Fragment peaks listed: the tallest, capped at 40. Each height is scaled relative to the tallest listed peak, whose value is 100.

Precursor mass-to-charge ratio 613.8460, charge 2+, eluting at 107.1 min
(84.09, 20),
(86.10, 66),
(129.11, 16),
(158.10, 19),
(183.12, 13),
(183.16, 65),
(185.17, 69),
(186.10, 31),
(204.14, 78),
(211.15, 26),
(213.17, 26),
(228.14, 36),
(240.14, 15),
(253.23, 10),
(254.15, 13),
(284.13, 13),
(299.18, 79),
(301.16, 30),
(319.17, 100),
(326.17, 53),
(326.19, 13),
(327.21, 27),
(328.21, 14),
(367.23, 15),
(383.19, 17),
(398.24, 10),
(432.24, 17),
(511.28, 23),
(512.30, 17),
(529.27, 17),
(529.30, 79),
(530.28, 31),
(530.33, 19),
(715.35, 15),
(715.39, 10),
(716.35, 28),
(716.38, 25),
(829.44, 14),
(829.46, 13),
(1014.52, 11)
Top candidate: unknown

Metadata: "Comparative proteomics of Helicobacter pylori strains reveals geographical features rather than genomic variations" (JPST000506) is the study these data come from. enzyme=trypsin.